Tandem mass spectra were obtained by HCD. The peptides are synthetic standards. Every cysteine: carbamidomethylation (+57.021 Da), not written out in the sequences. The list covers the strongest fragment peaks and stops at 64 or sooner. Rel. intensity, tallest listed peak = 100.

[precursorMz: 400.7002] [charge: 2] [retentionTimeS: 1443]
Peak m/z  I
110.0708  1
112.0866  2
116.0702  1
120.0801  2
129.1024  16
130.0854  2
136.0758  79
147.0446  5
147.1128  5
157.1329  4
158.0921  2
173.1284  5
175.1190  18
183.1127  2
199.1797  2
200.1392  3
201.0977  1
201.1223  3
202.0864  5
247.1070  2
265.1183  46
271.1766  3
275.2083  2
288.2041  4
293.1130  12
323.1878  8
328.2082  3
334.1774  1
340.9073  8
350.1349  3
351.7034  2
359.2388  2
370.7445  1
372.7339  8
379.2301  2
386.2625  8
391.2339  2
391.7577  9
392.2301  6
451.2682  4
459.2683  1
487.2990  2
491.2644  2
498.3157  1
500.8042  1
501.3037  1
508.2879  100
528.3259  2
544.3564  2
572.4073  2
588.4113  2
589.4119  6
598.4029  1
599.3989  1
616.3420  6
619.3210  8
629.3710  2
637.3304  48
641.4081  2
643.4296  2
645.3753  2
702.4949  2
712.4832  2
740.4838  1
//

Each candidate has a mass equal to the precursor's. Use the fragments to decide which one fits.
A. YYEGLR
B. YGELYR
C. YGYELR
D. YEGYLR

Candidate D, YEGYLR.

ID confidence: 98%
Annotated peaks: 175.1190 is y1+, 288.2041 is y2+, 451.2682 is y3+, 508.2879 is y4+, 637.3304 is y5+, 293.1130 is b2+, 350.1349 is b3+, 158.0921 is y1-NH3+, 271.1766 is y2-NH3+, 491.2644 is y4-NH3+, 619.3210 is y5-H2O+, 265.1183 is a2+, 334.1774 is internal-GYL, 112.0866 is imm R-NH3, 136.0758 is imm Y